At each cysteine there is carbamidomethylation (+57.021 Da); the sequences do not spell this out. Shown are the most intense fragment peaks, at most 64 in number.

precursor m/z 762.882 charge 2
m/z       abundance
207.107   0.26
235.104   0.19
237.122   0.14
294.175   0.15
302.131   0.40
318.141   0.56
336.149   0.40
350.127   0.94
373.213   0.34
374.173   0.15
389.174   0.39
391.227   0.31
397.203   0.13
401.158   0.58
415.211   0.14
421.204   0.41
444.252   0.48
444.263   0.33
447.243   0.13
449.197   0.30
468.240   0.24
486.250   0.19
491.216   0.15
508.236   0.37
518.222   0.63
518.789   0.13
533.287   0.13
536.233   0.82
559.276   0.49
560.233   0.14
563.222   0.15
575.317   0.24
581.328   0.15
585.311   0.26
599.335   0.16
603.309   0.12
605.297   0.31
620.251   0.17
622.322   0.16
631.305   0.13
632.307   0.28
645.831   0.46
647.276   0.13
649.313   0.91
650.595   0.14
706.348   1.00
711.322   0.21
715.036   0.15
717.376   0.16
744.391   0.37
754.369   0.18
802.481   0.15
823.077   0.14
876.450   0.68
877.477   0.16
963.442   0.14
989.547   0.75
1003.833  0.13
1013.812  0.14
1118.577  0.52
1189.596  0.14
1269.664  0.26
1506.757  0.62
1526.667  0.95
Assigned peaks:
* 373.213 = y3+ +PTR
* 444.252 = y4+ +A
* 559.276 = y5+ +D
* 706.348 = y6+ +F
* 876.450 = y8+ +LG
* 989.547 = y9+ +L
* 1118.577 = y10+ +E
* 1189.596 = y11+ +A
* 645.831 = y12++ +T
* 235.104 = b2+ +AY
* 336.149 = b3+ +T
* 536.233 = b5+ +AE
* 649.313 = b6+ +L
* 318.141 = b3-H2O+
* 389.174 = b4-H2O+
* 518.222 = b5-H2O+
* 631.305 = b6-H2O+
* 744.391 = b7-H2O+
* 207.107 = a2+
* 508.236 = a5+
* 754.369 = precursor-NH3++
* 302.131 = int(TAE)
Proposed peptides:
#1 AYTAELLGFDAPTR 99%
Modified residues: none
Formula: C69H105N17O22
Theoretical neutral mass: 1523.7620 Da
Order not fixed by the main ion series: A1-Y2, L7-G8, P12-R14

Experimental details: Protease for the digest: trypsin.